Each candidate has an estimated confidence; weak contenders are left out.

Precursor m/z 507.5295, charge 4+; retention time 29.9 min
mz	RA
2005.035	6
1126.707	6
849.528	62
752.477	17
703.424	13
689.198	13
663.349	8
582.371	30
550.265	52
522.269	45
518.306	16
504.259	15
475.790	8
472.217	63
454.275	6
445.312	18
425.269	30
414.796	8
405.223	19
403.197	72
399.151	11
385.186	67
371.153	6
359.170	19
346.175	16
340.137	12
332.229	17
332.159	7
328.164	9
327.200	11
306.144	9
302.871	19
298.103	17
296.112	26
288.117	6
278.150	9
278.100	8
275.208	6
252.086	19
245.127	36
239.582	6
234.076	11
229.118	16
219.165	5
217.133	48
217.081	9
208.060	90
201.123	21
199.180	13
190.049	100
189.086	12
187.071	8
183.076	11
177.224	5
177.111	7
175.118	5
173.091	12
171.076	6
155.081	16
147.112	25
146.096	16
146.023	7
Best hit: (+26)-AFTGFIVEADTPGIHIGKK
Posterior probability: 0.90
Other possibilities: none
Precursor error: +0.1 ppm
Bonds covered: 13 of 18
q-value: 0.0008
Protein match: Medium-chain specific acyl-CoA dehydrogenase, mitochondrial (Acadm, P45952)
Residues: 218-236
Protein's organism: Mus musculus
Neutral mass: 2026.089 Da
Stretches of unproven order: A1-F2, V7-D10, G13-I14
Fragment matches:
147.112: y1
155.081: int(PG)
187.071: int(AD)
189.086: int(DT-28)
201.123: int(VE-28)
217.081: int(DT)
217.133: a2
229.118: int(VE)
245.127: b2
275.208: y2
288.117: int(ADT)
306.144: int(FTG)
328.164: b3-18
332.229: y3
346.175: b3
371.153: int(DTPG)
385.186: b4-18
403.197: b4
405.223: int(PGIH)
425.269: y8^2+
445.312: y4
475.790: y9^2+
518.306: int(PGIHI)
522.269: a5
550.265: b5
582.371: y5
663.349: b6
752.477: y7
849.528: y8

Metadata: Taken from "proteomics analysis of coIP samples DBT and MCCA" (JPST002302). This sample is of Mus musculus origin. Experimental condition: genotype: wild type; treatment: IgG control pull-down. Proteolysis was carried out with trypsin. Instrument: Q Exactive (fragmentation by HCD).